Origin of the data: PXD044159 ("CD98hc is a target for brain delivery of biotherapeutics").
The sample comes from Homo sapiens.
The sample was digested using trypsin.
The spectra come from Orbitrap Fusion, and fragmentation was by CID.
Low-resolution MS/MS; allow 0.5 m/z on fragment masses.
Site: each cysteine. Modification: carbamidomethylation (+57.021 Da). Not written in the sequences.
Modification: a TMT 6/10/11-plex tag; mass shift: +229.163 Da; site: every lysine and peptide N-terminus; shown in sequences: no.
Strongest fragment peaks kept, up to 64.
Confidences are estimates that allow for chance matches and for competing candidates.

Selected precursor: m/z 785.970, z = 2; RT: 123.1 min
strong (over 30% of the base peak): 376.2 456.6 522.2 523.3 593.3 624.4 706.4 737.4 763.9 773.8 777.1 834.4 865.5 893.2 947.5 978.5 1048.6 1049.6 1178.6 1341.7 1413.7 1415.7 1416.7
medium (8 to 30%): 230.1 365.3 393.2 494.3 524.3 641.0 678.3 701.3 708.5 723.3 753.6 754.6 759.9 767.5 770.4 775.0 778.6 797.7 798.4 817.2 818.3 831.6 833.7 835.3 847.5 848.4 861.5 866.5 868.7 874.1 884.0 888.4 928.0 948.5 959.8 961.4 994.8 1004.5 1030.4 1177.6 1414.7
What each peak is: 365.3 is a1 | 376.2 is y1 | 393.2 is b1 | 494.3 is a2 | 522.2 is b2 | 523.3 is y2 | 524.3 is y2 iso1 | 593.3 is b3 | 624.4 is y3 | 678.3 is a4 | 706.4 is b4 | 737.4 is y4 | 777.1 is prec-H2O++ | 834.4 is b5 | 835.3 is b5 iso1 | 847.5 is y5-H2O | 865.5 is y5 | 866.5 is y5 iso1 | 947.5 is b6 | 948.5 is b6 iso1 | 978.5 is y6 | 1048.6 is b7 | 1049.6 is y7 | 1177.6 is b8-H2O | 1178.6 is y8
Call: YEAIQLTFK
Match confidence: fairly confident, 90%
Formula: C69[13C]8H121N13[15N]2O19 | Matched intensity: 58% | Cleavages seen: 8 of 8 | Observed mass: 1569.925 Da